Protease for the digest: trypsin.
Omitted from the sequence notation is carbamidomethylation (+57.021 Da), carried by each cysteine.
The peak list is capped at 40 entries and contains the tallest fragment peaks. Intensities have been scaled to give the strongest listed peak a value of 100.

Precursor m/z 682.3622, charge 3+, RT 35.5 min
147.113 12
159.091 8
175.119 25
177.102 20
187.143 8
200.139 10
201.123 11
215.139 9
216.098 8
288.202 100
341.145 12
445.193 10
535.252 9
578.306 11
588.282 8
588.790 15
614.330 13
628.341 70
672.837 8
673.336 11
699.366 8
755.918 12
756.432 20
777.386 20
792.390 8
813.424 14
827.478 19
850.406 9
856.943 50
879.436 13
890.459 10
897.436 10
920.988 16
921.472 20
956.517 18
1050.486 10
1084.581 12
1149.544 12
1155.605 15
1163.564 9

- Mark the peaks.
  y1+: 175.119
a2+: 177.102
internal AK: 200.139
y2+: 288.202
internal PQD: 341.145
internal SDIE: 445.193
b5+: 535.252
y10++: 578.306
y16+++: 614.330
y5+: 628.341
y12++: 699.366
y13++: 755.918
y6+: 756.432
b7+: 777.386
y14++: 813.424
y7+: 827.478
y15++: 856.943
b16++: 879.436
b8+: 890.459
y16++: 920.988
y8+: 956.517
y9+: 1084.581
y10+: 1155.605

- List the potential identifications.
    GFKSDIEIAQEAKPQDIR, probability 0.99